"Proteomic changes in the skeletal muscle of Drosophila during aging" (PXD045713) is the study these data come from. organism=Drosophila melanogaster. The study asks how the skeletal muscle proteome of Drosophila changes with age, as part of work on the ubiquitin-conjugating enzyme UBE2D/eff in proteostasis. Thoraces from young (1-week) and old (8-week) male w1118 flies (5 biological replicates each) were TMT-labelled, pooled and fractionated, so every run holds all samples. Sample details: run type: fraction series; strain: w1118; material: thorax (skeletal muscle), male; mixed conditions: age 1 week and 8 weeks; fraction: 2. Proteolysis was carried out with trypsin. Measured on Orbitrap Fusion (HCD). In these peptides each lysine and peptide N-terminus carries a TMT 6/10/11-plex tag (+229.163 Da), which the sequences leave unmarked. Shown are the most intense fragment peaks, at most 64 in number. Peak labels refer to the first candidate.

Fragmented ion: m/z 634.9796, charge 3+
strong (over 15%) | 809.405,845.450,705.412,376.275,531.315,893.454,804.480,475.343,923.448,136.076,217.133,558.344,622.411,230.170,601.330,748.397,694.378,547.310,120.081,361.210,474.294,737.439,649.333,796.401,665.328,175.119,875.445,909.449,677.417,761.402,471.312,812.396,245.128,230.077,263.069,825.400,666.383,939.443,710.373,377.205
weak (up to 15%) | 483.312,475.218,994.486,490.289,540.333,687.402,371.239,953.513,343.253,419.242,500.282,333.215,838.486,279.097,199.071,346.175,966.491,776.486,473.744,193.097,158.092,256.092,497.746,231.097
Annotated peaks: y1 +R = 175.119 | y5 = 665.328 | y6 +F = 812.396 | y7 +P = 909.449 | b1 +M = 361.210 | b2 +L = 474.294 | b3 +G = 531.315 | b4 +Y = 694.378 | b5 +D = 809.405 | b6 +N = 923.448 | b7 +A = 994.486 | y1-NH3 = 158.092 | y3-CH4SO = 371.239 | y4-CH4SO = 500.282 | y5-CH4SO = 601.330 | y6-CH4SO = 748.397 | y7-CH4SO = 845.450 | a1 = 333.215 | a4 = 666.383 | a7 = 966.491 | internal PFT = 346.175 | internal PFTE = 475.218 | Imm-F = 120.081 | Imm-Y = 136.076 | intact tag = 230.170
Call: MLGYDNAPFTELM[Oxidation]R (prob. 95%)
PTMs: oxidation on M13
Elemental formula: C81[13C]4H132N19[15N]O25S2
Cleavages seen: 10 of 13
Precursor neutral mass: 1901.917 Da